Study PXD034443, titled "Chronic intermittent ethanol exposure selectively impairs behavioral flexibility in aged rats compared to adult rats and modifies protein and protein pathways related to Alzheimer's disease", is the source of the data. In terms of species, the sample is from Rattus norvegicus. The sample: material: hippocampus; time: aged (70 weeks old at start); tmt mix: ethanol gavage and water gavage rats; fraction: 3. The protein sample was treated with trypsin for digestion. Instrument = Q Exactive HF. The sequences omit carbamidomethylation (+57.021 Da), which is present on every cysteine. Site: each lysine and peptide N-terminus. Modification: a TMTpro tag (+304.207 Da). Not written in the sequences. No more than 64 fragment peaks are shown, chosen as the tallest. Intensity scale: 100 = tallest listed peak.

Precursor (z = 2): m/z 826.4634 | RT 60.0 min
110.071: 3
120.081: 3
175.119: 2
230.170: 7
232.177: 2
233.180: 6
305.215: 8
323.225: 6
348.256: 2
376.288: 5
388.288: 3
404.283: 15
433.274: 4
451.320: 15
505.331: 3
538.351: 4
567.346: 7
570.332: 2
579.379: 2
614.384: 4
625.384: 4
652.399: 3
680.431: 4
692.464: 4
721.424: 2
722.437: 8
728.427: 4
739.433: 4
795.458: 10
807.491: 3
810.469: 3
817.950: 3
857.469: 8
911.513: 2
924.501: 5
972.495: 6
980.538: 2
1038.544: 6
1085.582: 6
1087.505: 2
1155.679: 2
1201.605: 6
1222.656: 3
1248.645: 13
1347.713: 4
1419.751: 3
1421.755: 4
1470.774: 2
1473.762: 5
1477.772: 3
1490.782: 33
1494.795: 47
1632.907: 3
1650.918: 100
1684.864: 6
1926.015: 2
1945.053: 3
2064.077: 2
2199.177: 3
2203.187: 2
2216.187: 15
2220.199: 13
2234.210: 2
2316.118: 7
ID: VYLDENYK [99%]
Mods: only the fixed ones
Molecular formula: C64[13C]14H120N12[15N]4O22
Protein: Inositol polyphosphate-5-phosphatase A (Inpp5a, D3ZZX1)
Neutral mass: 1650.912 Da
Peak identities:
451.320: y1 +K
614.384: y2 +Y
728.427: y3 +N
857.469: y4 +E
972.495: y5 +D
1085.582: y6 +L
1248.645: y7 +Y
404.283: b1 +V
567.346: b2 +Y
680.431: b3 +L
795.458: b4 +D
924.501: b5 +E
1038.544: b6 +N
1201.605: b7 +Y
376.288: a1
817.950: p-NH3(2+)
305.215: whole tag